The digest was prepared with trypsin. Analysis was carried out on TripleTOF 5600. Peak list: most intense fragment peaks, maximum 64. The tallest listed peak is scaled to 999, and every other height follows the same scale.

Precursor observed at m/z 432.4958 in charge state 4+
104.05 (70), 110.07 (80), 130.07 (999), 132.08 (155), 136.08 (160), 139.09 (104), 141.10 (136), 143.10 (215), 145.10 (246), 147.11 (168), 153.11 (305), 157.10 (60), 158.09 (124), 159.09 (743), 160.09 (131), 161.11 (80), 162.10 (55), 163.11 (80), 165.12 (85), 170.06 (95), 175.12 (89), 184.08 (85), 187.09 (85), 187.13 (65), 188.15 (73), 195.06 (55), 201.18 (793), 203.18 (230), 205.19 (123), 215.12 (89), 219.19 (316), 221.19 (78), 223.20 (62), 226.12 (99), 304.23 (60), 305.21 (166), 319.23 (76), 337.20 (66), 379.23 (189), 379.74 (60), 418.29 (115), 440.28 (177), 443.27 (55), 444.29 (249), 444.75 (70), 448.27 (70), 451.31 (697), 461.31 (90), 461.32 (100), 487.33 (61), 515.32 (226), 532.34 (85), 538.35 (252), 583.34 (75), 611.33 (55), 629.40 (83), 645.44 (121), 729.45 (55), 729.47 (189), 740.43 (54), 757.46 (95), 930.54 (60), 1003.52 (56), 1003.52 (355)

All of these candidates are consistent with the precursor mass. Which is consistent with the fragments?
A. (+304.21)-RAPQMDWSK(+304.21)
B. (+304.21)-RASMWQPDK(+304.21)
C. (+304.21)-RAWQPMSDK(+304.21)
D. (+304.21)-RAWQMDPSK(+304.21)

Choice A, (+304.21)-RAPQMDWSK(+304.21). Totals of matched b and y ions: 8 for A, 2 for B, 2 for C and 3 for D.

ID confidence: high
Ions assigned: 159.09 immonium W, 451.31 y1, 1003.52 b6, 538.35 y2, 515.32 b2-NH3, 729.47 a4, 379.23 b4++, 305.21 intact tag, 461.32 b1, 757.46 b4, 629.40 b3, 104.05 immonium M, 444.75 b5++, 740.43 b4-NH3